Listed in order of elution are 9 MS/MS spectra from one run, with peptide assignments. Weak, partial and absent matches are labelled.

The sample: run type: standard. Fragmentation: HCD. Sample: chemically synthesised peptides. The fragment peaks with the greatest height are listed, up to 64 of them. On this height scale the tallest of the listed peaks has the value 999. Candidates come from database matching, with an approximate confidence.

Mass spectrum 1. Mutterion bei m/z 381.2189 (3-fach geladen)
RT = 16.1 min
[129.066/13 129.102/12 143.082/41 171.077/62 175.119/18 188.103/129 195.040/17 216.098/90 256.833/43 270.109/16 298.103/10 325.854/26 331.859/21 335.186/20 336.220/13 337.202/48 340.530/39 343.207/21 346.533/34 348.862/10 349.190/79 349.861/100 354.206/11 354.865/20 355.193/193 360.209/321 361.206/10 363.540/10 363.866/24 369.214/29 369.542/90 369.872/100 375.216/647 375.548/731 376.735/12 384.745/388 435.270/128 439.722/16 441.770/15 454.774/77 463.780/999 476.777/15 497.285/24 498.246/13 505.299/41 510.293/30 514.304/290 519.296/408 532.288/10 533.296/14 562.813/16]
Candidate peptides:
1. NTGTPQRVLR - 0.99
Neutral mass: 1140.635 Da
Ion assignments:
y1 175.119
a2 188.103
b2 216.098
y5(2+) 336.220
y9(3+) 343.207
precursor-H2O(3+) 375.216
precursor-NH3(3+) 375.548
y6(2+) 384.745
y7(2+) 435.270
y8-H2O(2+) 454.774
y8(2+) 463.780
y9-H2O(2+) 505.299
y9(2+) 514.304

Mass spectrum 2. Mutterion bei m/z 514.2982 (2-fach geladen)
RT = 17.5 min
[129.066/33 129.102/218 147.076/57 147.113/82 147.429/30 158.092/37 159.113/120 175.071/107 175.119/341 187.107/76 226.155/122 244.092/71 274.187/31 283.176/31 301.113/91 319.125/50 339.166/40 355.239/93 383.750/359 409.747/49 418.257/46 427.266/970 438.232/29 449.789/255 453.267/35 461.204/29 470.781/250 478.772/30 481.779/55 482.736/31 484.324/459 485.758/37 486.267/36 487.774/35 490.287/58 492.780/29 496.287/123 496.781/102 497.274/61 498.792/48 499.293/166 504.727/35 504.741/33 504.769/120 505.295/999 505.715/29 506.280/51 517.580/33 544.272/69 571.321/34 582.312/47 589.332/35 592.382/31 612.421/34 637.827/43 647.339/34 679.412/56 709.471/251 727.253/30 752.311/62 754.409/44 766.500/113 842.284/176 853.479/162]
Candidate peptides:
1. SSSGPKPLVR - 0.99
Neutral mass: 1026.582 Da
Ion assignments:
a2 147.076
y1-NH3 158.092
b2 175.071
y1 175.119
internal PK 226.155
b3-H2O 244.092
y2 274.187
internal GPK 283.176
b4-H2O 301.113
b4 319.125
y6(2+) 355.239
y7(2+) 383.750
y8-H2O(2+) 418.257
y8(2+) 427.266
y9(2+) 470.781
y4 484.324
precursor-H2O(2+) 505.295
b6 544.272
y5 612.421
y6 709.471
b8 754.409
y7 766.500
b9 853.479

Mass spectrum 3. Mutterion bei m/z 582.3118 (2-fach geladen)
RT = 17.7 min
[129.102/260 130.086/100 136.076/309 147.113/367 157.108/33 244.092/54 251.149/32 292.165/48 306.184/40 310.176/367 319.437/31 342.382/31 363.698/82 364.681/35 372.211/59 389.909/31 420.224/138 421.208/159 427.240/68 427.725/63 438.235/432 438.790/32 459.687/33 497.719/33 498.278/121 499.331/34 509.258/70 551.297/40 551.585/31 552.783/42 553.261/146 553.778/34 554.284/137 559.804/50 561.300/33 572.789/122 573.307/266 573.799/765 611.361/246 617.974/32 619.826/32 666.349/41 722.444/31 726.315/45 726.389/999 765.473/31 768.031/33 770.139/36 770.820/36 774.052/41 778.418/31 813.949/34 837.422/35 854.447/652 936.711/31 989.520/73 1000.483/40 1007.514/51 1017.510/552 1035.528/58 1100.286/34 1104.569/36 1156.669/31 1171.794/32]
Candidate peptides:
1. RAAQALDQYK - 0.99
Neutral mass: 1162.609 Da
Ion assignments:
y1-H2O 129.102
y1-NH3 130.086
imm Y 136.076
y1 147.113
internal DQ 244.092
y2-H2O 292.165
b6(2+) 306.184
y2 310.176
b7(2+) 363.698
y3-H2O 420.224
y3-NH3 421.208
b4 427.240
b8(2+) 427.725
y3 438.235
b5 498.278
b9(2+) 509.258
y4 553.261
precursor-H2O(2+) 573.307
precursor-NH3(2+) 573.799
b6 611.361
y5 666.349
b7 726.389
b8-NH3 837.422
b8 854.447
a9 989.520
b9-NH3 1000.483
y9 1007.514
b9 1017.510

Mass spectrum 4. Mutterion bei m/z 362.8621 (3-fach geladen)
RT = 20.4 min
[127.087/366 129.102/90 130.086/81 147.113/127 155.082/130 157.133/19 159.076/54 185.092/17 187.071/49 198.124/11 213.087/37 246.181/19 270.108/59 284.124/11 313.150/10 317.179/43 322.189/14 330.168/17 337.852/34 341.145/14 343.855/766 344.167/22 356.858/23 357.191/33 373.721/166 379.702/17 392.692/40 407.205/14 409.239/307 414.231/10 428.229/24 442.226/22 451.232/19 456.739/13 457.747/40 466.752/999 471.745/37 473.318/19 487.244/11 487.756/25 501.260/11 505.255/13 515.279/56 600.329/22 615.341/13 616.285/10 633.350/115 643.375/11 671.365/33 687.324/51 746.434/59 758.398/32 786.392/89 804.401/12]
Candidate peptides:
1. GPDALC[+57.0215]RAVK - 0.99
Neutral mass: 1085.564 Da
Ion assignments:
a2 127.087
y1-H2O 129.102
y1-NH3 130.086
y1 147.113
b2 155.082
internal DA-CO 159.076
internal PD-CO 185.092
internal DA 187.071
internal PD 213.087
y2 246.181
b3 270.108
internal PDA 284.124
a4 313.150
y5(2+) 317.179
b4 341.145
y9(3+) 343.855
precursor-H2O(3+) 356.858
precursor-NH3(3+) 357.191
y6(2+) 373.721
y7(2+) 409.239
y8-H2O(2+) 457.747
y8(2+) 466.752
y4 473.318
internal C[+57.0215]RAV 487.244
internal ALC[+57.0215]R 501.260
y9(2+) 515.279
y5 633.350
y6 746.434

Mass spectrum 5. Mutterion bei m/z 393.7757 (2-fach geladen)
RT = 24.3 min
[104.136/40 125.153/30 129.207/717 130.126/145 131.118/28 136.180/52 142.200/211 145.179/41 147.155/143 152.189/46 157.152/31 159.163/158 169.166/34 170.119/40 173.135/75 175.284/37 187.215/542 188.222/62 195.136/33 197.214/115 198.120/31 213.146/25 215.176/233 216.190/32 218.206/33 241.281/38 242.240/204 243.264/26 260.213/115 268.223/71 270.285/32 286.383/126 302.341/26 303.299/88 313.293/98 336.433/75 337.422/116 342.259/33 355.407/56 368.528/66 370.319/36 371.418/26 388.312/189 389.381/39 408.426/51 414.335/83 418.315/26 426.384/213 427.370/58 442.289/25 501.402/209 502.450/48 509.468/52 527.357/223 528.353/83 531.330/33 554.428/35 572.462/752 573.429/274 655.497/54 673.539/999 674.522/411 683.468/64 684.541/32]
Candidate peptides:
1. ITALKIK - 0.60
Neutral mass: 785.537 Da
Ion assignments:
b5 527.357

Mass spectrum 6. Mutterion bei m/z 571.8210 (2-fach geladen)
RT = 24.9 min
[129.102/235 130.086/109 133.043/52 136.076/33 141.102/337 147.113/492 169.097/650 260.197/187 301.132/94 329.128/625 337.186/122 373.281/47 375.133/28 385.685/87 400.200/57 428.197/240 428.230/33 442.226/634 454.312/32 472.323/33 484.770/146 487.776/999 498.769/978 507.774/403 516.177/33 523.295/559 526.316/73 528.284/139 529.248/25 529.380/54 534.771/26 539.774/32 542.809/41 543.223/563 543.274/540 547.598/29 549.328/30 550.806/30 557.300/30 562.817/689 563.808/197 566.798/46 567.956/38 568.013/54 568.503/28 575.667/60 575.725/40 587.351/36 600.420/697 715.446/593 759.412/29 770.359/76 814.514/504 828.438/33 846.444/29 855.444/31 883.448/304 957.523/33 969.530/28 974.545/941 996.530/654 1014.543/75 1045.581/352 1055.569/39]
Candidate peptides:
1. PAC[+57.0215]VDARIIK - 0.99
Neutral mass: 1141.627 Da
Ion assignments:
y1-H2O 129.102
y1-NH3 130.086
imm C(cam) 133.043
a2 141.102
y1 147.113
b2 169.097
y2 260.197
a3 301.132
b3 329.128
y3 373.281
internal C[+57.0215]VD 375.133
b7(2+) 385.685
a4 400.200
b4 428.197
b8(2+) 442.226
internal ARII 454.312
y8(2+) 487.776
b9(2+) 498.769
y9(2+) 523.295
y4 529.380
b5 543.223
precursor-H2O(2+) 562.817
y5 600.420
y6 715.446
b7 770.359
y7 814.514
b8 883.448
y8-NH3 957.523
y8 974.545
b9 996.530
y9 1045.581

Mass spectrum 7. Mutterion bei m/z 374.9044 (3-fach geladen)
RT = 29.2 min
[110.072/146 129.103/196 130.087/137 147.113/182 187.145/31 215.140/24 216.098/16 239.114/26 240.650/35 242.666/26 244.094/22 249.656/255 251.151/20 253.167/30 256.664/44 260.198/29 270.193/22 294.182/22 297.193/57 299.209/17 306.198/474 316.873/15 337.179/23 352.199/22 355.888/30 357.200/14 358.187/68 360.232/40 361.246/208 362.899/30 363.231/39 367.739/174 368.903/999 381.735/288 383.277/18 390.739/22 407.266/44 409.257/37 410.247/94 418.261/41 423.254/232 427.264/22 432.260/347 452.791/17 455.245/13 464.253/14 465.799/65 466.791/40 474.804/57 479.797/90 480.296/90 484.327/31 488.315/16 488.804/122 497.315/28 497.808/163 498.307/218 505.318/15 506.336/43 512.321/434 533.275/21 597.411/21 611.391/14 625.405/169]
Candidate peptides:
1. LRLEIHTIK - 0.99
Neutral mass: 1121.691 Da
Ion assignments:
imm H 110.072
y1-H2O 129.103
y1-NH3 130.087
y1 147.113
internal TI-CO 187.145
internal TI 215.140
internal HT 239.114
y4-H2O(2+) 240.650
y4(2+) 249.656
internal IH 251.151
b2-NH3 253.167
b4(2+) 256.664
y2 260.198
b2 270.193
y5-H2O(2+) 297.193
y5(2+) 306.198
internal IHT 352.199
y3 361.246
precursor-H2O(3+) 368.903
b6(2+) 381.735
b3 383.277
y7-H2O(2+) 418.261
b7-H2O(2+) 423.254
y7(2+) 427.264
b7(2+) 432.260
b8-H2O(2+) 479.797
y4-H2O 480.296
a4 484.327
b8(2+) 488.804
y4 498.307
y8(2+) 505.318
b4 512.321
a5 597.411
y5 611.391
b5 625.405

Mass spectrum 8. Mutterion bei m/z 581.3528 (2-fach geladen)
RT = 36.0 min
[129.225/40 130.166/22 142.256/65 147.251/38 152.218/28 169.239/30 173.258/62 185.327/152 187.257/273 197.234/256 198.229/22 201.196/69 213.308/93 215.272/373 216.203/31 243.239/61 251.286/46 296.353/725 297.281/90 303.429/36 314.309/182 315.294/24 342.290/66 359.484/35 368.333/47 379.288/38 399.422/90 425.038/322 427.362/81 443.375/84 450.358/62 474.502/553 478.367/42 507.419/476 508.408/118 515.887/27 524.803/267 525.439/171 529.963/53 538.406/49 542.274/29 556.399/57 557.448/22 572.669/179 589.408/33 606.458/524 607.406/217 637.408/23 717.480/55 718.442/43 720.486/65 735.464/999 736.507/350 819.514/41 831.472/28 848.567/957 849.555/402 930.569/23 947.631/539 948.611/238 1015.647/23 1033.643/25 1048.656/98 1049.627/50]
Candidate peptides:
1. LTVIEVGFRK - 0.60
Neutral mass: 1160.691 Da
Ion assignments:
y9(2+) 524.803
y7-NH3 831.472

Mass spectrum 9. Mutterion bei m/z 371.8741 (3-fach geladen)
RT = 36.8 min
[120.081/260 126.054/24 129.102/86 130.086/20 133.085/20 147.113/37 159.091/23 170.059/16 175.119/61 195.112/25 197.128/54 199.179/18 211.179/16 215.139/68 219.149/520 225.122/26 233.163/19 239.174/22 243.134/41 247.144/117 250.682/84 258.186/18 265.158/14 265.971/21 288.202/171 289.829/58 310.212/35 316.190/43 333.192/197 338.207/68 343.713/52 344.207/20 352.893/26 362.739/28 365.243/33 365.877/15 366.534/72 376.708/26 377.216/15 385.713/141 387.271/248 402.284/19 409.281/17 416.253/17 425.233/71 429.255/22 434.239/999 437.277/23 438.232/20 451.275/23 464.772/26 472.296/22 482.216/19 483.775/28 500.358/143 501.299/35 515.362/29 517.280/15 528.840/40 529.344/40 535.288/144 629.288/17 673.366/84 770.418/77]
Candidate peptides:
1. FVPPPKDWK - 0.99
Neutral mass: 1112.600 Da
Ion assignments:
imm F 120.081
y1-H2O 129.102
y1-NH3 130.086
y1 147.113
imm W 159.091
internal PP 195.112
internal VP 197.128
a2 219.149
b2 247.144
y7(3+) 289.829
y2 333.192
y6-H2O(2+) 376.708
y6(2+) 385.713
y7-H2O(2+) 425.233
y7(2+) 434.239
internal PPKD 438.232
y8(2+) 483.775
internal PPPKD 535.288
y5 673.366
y6 770.418